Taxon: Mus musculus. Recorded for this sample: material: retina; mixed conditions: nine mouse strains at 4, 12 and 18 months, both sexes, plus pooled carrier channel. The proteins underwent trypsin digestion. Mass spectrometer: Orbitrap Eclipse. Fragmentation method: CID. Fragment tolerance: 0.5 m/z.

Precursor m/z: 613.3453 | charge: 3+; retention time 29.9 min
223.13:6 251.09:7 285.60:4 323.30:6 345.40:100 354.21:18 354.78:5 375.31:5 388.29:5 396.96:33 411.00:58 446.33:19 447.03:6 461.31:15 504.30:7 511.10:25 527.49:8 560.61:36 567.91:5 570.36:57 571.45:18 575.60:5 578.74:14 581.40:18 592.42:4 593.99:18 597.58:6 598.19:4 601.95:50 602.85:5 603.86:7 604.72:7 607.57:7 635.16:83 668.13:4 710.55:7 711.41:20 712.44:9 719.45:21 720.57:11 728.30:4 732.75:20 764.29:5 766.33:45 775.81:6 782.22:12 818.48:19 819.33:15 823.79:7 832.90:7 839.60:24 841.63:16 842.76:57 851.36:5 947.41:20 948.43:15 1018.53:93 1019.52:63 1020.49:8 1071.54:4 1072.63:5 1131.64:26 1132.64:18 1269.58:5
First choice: HK[+304.2071]HIAEVSQEVTR
Certainty: 0.99
Modified residues: a TMTpro tag on K2; Molecular formula: C73[13C]7H133N23[15N]2O24; Precursor error: +0.5 ppm; Explained intensity: 53%; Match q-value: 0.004; Protein's organism: Mus musculus; Measured neutral mass: 1837.014 Da
Fragment ions: b3++ (354.21) | y3 (375.31) | b4++ (411.00) | b5++ (446.33) | y4 (504.30) | b6++ (511.10) | b7++ (560.61) | b2 (570.36) | b2 iso1 (571.45) | b8++ (603.86) | y11++ (635.16) | b9++ (668.13) | y6 (719.45) | y6 iso1 (720.57) | b10++ (732.75) | b11++ (782.22) | y7 (818.48) | y8 (947.41) | y8 iso1 (948.43) | y9 (1018.53) | y9 iso1 (1019.52) | y10 (1131.64) | y10 iso1 (1132.64)